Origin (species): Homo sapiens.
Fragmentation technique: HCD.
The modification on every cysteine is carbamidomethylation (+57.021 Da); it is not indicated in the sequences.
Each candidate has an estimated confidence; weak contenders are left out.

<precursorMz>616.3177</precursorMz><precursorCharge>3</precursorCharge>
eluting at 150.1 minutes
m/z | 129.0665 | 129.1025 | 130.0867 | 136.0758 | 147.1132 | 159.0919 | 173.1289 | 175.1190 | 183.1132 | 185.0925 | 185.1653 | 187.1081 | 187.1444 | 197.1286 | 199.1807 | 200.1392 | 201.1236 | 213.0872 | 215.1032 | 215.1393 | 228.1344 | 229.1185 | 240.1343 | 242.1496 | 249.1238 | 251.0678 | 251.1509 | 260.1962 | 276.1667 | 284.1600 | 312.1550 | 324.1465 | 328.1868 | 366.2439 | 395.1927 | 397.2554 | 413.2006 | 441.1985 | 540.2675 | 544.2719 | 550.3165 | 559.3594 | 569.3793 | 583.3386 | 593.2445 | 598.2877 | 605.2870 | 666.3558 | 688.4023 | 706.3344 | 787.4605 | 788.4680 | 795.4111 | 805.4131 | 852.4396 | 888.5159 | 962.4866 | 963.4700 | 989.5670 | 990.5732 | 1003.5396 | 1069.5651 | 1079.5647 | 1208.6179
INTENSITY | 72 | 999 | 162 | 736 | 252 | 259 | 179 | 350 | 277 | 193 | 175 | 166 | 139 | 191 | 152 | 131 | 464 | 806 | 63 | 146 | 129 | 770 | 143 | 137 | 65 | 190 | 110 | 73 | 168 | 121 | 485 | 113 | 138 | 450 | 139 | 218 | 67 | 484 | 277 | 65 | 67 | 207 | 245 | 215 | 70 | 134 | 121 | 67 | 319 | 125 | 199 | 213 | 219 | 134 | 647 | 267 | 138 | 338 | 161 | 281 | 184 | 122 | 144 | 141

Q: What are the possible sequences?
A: IDVPDVEVQGPDWHLK [confident, 99%]

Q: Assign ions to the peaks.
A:
129.1025  y1-H2O
130.0867  y1-NH3
147.1132  y1
159.0919  immonium W
201.1236  a2
229.1185  b2
260.1962  y2
312.1550  internal DVP
328.1868  b3
397.2554  y3
441.1985  internal PDVE
540.2675  b5
583.3386  y4
795.4111  y6
852.4396  y7
962.4866  y8-H2O
963.4700  y8-NH3
1079.5647  y9
1208.6179  y10

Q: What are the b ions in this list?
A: b2, b3 and b5.

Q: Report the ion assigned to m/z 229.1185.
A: m/z 229.1185 is identified as b2, representing the first 2 residues (ID), charge 1+.

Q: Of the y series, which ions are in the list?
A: y1, y2, y3, y4, y6, y7, y9 and y10.

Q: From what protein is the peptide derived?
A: Neuroblast differentiation-associated protein AHNAK (AHNAK, Q09666), residues 861 to 876.